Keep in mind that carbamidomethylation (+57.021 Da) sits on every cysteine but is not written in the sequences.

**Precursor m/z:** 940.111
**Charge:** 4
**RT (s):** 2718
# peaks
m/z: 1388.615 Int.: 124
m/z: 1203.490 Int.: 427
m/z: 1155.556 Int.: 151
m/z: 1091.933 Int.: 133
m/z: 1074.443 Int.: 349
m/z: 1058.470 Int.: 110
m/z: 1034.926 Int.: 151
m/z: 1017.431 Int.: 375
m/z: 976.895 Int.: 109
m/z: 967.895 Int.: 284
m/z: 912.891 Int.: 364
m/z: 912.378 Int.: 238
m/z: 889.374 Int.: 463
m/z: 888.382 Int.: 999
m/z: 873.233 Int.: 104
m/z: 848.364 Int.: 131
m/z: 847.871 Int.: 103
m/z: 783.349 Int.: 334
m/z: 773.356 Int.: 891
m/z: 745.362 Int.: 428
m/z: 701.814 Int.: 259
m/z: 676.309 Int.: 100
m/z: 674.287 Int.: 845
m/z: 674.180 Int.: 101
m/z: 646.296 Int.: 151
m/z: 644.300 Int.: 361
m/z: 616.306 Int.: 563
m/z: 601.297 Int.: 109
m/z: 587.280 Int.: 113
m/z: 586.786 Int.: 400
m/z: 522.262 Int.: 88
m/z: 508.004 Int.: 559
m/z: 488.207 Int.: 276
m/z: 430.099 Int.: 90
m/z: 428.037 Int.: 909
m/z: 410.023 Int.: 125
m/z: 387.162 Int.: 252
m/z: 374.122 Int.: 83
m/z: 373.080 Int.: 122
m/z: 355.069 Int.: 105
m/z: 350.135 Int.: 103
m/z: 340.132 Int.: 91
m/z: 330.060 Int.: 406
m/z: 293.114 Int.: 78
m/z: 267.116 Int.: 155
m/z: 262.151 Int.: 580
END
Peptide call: RDDTWVDEGEY[+79.9663]EDDEEEYDDEEAARPQESR
Assignment confidence: 99%
Alternatives: none in contention
Formula: C150H214N41O71P; Monoisotopic mass: 3756.4133 Da; Precursor neutral mass: 3756.415 Da; Order taken from the database: R1-D3, Y11-E12, E22-R25, P26-E28, S29-R30
Annotation: [(262.15, "y2"), (293.11, "internal-EY"), (355.07, "internal-EY[+79.9663]-H2O"), (373.08, "internal-EY[+79.9663]"), (374.12, "internal-DEE"), (387.16, "b3"), (430.10, "internal-GEY[+79.9663]"), (488.21, "b4"), (522.26, "y9^2"), (586.79, "y10^2"), (616.31, "y5"), (644.30, "y11^2"), (646.30, "a5"), (674.29, "b5"), (701.81, "y12^2"), (745.36, "a6"), (773.36, "b6"), (783.35, "y13^2"), (847.87, "y14^2"), (888.38, "b7"), (912.38, "y15^2"), (967.90, "y16-H2O^2"), (976.90, "y16^2"), (1017.43, "b8"), (1074.44, "b9"), (1091.93, "y18^2"), (1155.56, "y10-NH3"), (1203.49, "b10")]

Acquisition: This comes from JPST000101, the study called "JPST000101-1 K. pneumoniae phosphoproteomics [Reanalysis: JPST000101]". Sample source (organism): Klebsiella pneumoniae. Recorded for this sample: extract: phosphopeptide enrichment. The proteins were cleaved with trypsin. Data were collected on TripleTOF 5600.